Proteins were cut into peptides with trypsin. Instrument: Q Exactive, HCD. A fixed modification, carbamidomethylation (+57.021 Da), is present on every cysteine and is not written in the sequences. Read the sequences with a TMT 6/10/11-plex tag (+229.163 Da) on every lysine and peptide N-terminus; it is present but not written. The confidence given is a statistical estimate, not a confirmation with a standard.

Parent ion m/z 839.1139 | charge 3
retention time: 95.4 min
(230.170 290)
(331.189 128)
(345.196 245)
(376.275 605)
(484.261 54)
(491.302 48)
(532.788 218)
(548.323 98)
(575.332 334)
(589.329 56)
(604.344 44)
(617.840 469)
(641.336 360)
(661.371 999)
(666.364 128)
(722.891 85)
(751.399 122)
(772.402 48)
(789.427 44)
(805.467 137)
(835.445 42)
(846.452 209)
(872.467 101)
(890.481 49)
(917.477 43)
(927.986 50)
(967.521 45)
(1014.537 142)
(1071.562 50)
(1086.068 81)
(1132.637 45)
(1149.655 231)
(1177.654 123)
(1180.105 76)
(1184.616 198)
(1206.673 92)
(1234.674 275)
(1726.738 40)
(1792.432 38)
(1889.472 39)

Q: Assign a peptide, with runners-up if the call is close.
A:
1) DGPRGPTGPIGPP(ox)GPAGQP(ox)GDK (90%)

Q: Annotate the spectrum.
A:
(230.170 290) intact tag
(331.189 128) y(4) 2+
(345.196 245) b(1)
(376.275 605) y(1)
(484.261 54) b(8) 2+
(491.302 48) y(2)
(532.788 218) b(9) 2+
(548.323 98) y(3)
(575.332 334) ?
(589.329 56) b(10) 2+
(604.344 44) ?
(617.840 469) b(11) 2+
(641.336 360) y(11) 2+
(661.371 999) y(4)
(666.364 128) b(12) 2+
(722.891 85) b(13) 2+
(751.399 122) b(14) 2+
(772.402 48) y(5)-NH3
(789.427 44) y(5)
(805.467 137) ?
(835.445 42) b(16) 2+
(846.452 209) y(6)
(872.467 101) ?
(890.481 49) ?
(917.477 43) ?
(927.986 50) b(18) 2+
(967.521 45) b(8)
(1014.537 142) y(8)
(1071.562 50) y(9)
(1086.068 81) y(21) 2+
(1132.637 45) ?
(1149.655 231) a(10)
(1177.654 123) b(10)
(1180.105 76) ?
(1184.616 198) y(10)
(1206.673 92) a(11)
(1234.674 275) b(11)
(1726.738 40) ?
(1792.432 38) ?
(1889.472 39) ?

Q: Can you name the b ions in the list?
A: b1, b8, b9, b10, b11, b12, b13, b14, b16 and b18.

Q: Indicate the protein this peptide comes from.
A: Collagen alpha-1(III) chain (COL3A1, P02461), residues 758 to 779.

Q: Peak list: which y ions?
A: y1, y2, y3, y4, y5, y6, y8, y9, y10, y11 and y21.